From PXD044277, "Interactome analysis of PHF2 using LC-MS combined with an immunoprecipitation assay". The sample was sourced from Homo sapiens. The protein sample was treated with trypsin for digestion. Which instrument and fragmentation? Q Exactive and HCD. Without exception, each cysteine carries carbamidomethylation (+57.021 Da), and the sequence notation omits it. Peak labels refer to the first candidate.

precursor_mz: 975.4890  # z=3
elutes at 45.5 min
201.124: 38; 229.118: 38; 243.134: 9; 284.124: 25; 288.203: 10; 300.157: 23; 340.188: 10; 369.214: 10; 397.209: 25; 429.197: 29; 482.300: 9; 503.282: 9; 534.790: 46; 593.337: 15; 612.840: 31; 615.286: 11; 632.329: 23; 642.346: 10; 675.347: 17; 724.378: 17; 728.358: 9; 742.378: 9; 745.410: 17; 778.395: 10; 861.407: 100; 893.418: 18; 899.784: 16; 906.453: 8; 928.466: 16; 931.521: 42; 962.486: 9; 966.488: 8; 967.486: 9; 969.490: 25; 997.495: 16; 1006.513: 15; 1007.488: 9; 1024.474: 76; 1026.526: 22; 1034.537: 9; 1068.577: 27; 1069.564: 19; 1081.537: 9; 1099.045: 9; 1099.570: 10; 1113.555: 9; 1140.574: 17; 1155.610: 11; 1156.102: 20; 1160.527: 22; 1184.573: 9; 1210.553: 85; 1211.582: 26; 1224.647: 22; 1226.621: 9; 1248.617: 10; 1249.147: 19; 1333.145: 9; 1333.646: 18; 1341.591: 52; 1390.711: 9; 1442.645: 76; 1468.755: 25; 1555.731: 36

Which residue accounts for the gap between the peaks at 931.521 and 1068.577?
Difference 137.056, in line with histidine (H) (residue mass 137.059).

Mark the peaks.
mz,ion
503.282,y4
632.329,y5 +E
745.410,y6 +I
931.521,y8 +SV
1068.577,y9 +H
534.790,y9++
1224.647,y11 +GV
612.840,y11++
1468.755,y13 +ED
906.453,y16++ +LTE
1034.537,y18++ +KQ
1099.045,y19++ +E
1155.610,y20++ +L
1248.617,y21++ +W
229.118,b2 +DL
300.157,b3 +A
429.197,b4 +E
615.286,b5 +W
728.358,b6 +L
1113.555,b9 +EKQ
1226.621,b10 +L
997.495,b17++
1211.582,b21++
1333.145,b23++ +EN
967.486,b8-H2O
1081.537,b19-H2O++
201.124,a2
969.490,prec-H2O+++
1156.102,y20++ 13C
1333.646,b23++ 13C

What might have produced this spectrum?
DLAEWLEKQLTEEDGVHSVIEENIK
Confidence in the match: very strong, 99%

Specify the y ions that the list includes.
y4, y5, y6, y8, y9, y11, y13, y16, y18, y19, y20 and y21.

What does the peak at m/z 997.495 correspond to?
m/z 997.495 = b17++; the first 17 residues (DLAEWLEKQLTEEDGVH), charge 2+.